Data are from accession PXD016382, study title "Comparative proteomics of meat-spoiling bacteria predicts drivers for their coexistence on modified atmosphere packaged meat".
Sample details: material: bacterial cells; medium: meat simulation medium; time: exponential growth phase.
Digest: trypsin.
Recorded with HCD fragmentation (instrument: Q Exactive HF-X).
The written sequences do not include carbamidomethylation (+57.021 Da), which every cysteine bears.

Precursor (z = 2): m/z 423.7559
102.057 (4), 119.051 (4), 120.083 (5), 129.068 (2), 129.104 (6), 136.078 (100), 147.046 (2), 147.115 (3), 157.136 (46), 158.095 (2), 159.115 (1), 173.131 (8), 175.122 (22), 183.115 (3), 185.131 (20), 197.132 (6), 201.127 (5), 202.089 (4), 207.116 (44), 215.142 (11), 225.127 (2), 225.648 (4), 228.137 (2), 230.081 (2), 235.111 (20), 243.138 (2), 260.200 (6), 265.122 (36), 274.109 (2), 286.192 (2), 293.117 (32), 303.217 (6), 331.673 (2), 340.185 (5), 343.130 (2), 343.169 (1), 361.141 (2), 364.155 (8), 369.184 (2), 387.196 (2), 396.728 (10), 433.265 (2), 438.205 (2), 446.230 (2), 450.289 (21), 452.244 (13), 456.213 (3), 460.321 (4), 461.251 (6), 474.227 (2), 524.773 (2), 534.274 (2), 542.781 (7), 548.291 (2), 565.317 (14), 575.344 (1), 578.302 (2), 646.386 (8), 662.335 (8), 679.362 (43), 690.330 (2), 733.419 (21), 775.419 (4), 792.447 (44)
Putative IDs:
  ISADSIIK	90%
Mods: none
Calculated mass: 845.4858 Da
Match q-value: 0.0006
Precursor neutral mass: 845.497 Da
Residues the ladder does not order: none
Marked peaks:
* 129.104 = y1-H2O+
* 147.115 = y1+
* 173.131 = a2+
* 183.115 = b2-H2O+
* 201.127 = b2+
* 260.200 = y2+
* 369.184 = b4-H2O+
* 387.196 = b4+
* 446.230 = a5+
* 456.213 = b5-H2O+
* 460.321 = y4+
* 474.227 = b5+
* 575.344 = y5+
* 646.386 = y6+
* 733.419 = y7+